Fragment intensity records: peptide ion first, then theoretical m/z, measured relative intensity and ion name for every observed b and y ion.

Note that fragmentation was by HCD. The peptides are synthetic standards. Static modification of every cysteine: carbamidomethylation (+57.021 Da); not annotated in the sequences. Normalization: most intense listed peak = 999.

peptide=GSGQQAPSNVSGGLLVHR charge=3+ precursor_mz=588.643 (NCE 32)
145.0608	120	b2
175.1190	130	y1
202.0822	40	b3
206.1268	10	y3++
262.6688	30	y4++
312.1779	180	y2
319.2108	10	y5++
330.1408	110	b4
347.7216	30	y6++
376.2323	60	y7++
411.2463	200	y3
419.7483	120	y8++
458.1994	60	b5
524.3303	230	y4
526.3040	40	y10++
529.2365	90	b6
569.8200	70	y11++
618.3464	999	y12++
626.2892	10	b7
637.4144	50	y5
653.8649	509	y13++
694.4359	120	y6
713.3213	10	b8
717.8942	90	y14++
751.4573	509	y7
827.3642	80	b9
838.4894	999	y8
926.4326	20	b10
937.5578	110	y9
1051.6007	70	y10
1138.6327	80	y11
1235.6855	110	y12

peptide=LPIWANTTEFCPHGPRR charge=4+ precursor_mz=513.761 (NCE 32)
175.1190	100	y1
211.1441	160	b2
311.6802	40	y5++
324.2282	50	b3
360.2066	290	y6++
440.2220	230	y7++
510.3075	50	b4
513.7562	969	y8++
578.2775	999	y9++
581.3446	90	b5
622.3532	20	y5
628.8013	410	y10++
679.3251	80	y11++
695.3875	100	b6
719.4059	20	y6
736.3466	40	y12++
771.8652	30	y13++
796.4352	30	b7
864.9048	20	y14++

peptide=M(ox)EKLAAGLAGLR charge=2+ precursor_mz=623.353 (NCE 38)
175.1190	180	y1
277.0853	140	b2
288.2030	20	y2
345.2245	40	y3
405.1802	70	b3
416.2616	80	y4
485.3138	80	y10++
518.2643	70	b4
529.3456	40	y5
586.3671	260	y6
589.3014	20	b5
657.4042	480	y7
728.4413	999	y8
841.5254	839	y9
969.6204	220	y10
1098.6630	40	y11

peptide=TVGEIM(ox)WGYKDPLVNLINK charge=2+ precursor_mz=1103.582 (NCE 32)
147.1128	160	y1
201.1234	260	b2
258.1448	160	b3
261.1557	999	y2
374.2398	480	y3
387.1874	460	b4
487.3239	240	y4
500.2715	150	b5
601.3668	430	y5
687.3930	130	y12++
700.4352	150	y6
780.4327	120	y13++
833.3862	100	b7
853.9504	140	y14++
860.4242	240	b15++
910.5720	699	y8
916.9662	120	b16++
1003.5244	260	y17++
1025.5990	220	y9
1053.4709	100	b9
1153.6940	290	y10
1296.5929	380	b11
1316.7573	120	y11
1373.7787	440	y12
1559.8580	270	y13
1605.7981	90	b14
1706.8934	140	y14

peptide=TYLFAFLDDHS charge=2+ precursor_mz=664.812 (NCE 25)
243.1088	60	y2
265.1183	999	b2
358.1357	50	y3
378.2024	500	b3
473.1627	140	y4
476.2140	20	y8++
525.2708	80	b4
532.7560	80	y9++
586.2467	200	y5
596.3079	60	b5
612.2902	20	b10++
614.2877	10	y10++
733.3151	410	y6
743.3763	30	b6
804.3522	599	y7
951.4207	839	y8
1064.5048	689	y9
1227.5681	10	y10

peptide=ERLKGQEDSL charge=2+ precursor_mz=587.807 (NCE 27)
132.1019	41	y1
219.1339	153	y2
286.1510	71	b2
334.1609	41	y3
356.7086	20	b6++
399.2350	61	b3
421.2299	184	b7++
463.2035	51	y4
478.7434	999	b8++
522.2595	489	b9++
523.2855	265	y9++
527.3300	265	b4
584.3515	61	b5
591.2620	20	y5
648.2835	82	y6
712.4100	143	b6
776.3785	41	y7
841.4526	122	b7
889.4625	41	y8
956.4796	112	b8
1043.5116	20	b9

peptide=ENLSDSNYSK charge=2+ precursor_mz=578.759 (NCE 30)
147.1128	60	y1
234.1448	160	y2
244.0928	340	b2
357.1768	40	b3
397.2082	100	y3
457.2167	30	y8++
511.2511	80	y4
598.2831	310	y5
713.3101	500	y6
800.3421	999	y7
913.4261	330	y8
1027.4691	20	y9

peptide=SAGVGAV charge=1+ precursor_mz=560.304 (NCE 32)
118.0863	120	y1
159.0764	100	b2
189.1234	90	y2
216.0979	999	b3
246.1448	170	y3
315.1663	440	b4
345.2133	90	y4
372.1878	150	b5
402.2347	150	y5
443.2249	250	b6

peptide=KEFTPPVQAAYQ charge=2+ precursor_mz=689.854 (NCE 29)
147.0764	999	y1
258.1448	70	b2
310.1397	979	y2
350.6869	50	b6++
381.1768	70	y3
400.2211	30	b7++
405.2133	50	b3
452.2140	60	y4
464.2504	160	b8++
499.7689	420	b9++
506.2609	360	b4
535.2875	130	b10++
580.2725	50	y5
603.3137	50	b5
616.8192	30	b11++
776.3937	50	y7
799.4349	130	b7
873.4465	440	y8
927.4935	100	b8
974.4942	10	y9
998.5306	120	b9
1069.5676	450	b10
1232.6310	190	b11

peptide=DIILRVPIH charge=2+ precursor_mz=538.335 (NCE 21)
156.0768	999	y1
229.1183	180	b2
269.1608	30	y2
342.2024	120	b3
355.7316	10	b6++
366.2136	280	y3
367.7372	20	y6++
404.2580	20	b7++
424.2793	310	y7++
455.2864	20	b4
465.2820	70	y4
480.8213	190	y8++
611.3875	90	b5
621.3831	120	y5
710.4559	220	b6
734.4672	190	y6
807.5087	20	b7
847.5512	180	y7
920.5928	819	b8

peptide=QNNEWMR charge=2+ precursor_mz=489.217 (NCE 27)
175.1190	699	y1
243.1088	150	b2
306.1594	829	y2
492.2387	999	y3
621.2814	320	y4
735.3243	539	y5
849.3672	270	y6

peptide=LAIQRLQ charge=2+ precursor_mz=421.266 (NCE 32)
147.0764	120	y1
185.1284	320	b2
260.1605	50	y2
329.2057	60	y5++
416.2616	210	y3
544.3202	869	y4
657.4042	999	y5
728.4413	799	y6